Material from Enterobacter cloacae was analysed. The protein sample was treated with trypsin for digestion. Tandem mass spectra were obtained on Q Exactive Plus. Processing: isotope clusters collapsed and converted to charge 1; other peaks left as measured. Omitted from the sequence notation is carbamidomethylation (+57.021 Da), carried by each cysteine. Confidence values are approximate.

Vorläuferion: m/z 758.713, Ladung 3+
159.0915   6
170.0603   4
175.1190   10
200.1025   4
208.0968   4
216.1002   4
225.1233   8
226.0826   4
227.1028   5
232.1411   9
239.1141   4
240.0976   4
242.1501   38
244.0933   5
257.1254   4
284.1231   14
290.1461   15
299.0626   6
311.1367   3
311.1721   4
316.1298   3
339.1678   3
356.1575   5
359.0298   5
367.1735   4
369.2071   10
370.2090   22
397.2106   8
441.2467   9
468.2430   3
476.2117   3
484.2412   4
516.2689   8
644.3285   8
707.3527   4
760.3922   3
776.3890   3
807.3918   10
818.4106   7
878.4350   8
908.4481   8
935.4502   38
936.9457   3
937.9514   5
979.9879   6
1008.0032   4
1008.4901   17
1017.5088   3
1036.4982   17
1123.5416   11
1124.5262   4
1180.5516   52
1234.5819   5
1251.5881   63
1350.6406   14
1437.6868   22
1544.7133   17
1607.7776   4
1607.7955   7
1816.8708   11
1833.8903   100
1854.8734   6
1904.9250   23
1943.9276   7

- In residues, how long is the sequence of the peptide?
  It contains 22 residues.

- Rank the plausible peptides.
  IQQAPEGLSVAGSTGAYQFHGR
How sure: 99%
Other candidates: none in contention

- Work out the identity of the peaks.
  [(175.1190, "y1+"), (232.1411, "y2+"), (516.2689, "y4+"), (644.3285, "y5+"), (807.3918, "y6+"), (878.4350, "y7+"), (935.4502, "y8+"), (1036.4982, "y9+"), (1180.5516, "y11+"), (1251.5881, "y12+"), (1437.6868, "y14+"), (1607.7955, "y16+"), (1833.8903, "y18+"), (1904.9250, "y19+"), (242.1501, "b2+"), (370.2090, "b3+"), (441.2467, "b4+"), (1816.8708, "y18-NH3+"), (908.4481, "y18-H2O++"), (1008.4901, "y20-NH3++"), (225.1233, "b2-NH3+"), (200.1025, "int. QA"), (216.1002, "int. AGS"), (227.1028, "int. PE"), (257.1254, "int. QQ"), (284.1231, "int. PEG"), (397.2106, "int. PEGL"), (484.2412, "int. PEGLS")]

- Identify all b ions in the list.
  b2, b3 and b4.

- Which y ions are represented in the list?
  y1, y2, y4, y5, y6, y7, y8, y9, y11, y12, y14, y16, y18 and y19.